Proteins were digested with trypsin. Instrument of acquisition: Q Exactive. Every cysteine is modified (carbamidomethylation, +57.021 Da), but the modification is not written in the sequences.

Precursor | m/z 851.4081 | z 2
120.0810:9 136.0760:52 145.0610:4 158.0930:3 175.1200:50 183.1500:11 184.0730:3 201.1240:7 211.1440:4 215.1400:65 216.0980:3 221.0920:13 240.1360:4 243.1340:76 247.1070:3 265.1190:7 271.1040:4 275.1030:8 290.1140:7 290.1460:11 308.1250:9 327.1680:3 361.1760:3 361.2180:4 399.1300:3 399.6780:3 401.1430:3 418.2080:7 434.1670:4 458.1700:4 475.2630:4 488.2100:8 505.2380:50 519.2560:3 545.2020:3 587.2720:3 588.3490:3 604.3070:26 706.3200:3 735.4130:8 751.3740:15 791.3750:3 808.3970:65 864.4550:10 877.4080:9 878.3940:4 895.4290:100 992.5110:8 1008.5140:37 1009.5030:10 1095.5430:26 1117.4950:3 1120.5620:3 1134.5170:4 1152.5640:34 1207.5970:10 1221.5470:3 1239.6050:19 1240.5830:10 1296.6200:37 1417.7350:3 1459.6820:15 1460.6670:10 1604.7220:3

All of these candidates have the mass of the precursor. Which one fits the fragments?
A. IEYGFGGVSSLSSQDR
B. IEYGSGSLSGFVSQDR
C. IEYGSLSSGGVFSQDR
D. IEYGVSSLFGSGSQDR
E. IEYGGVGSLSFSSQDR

B, i.e. IEYGSGSLSGFVSQDR.

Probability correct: 0.99
Fragment annotation: imm F = 120.08, imm Y = 136.08, GS internal = 145.06, y1-NH3 = 158.09, y1 = 175.12, SL internal = 201.12, a2 = 215.14, SQ internal = 216.10, YG internal = 221.09, b2 = 243.13, YGS-H2O internal = 290.11, y2 = 290.15, YGS internal = 308.13, y3 = 418.21, y4-NH3 = 488.21, y4 = 505.24, y5-NH3 = 587.27, y5 = 604.31, y6 = 751.37, y7-NH3 = 791.38, y7 = 808.40, y8-H2O = 877.41, y8-NH3 = 878.39, y8 = 895.43, y9 = 1008.51, y10 = 1095.54, y11 = 1152.56, y12 = 1239.61, y13 = 1296.62, y14 = 1459.68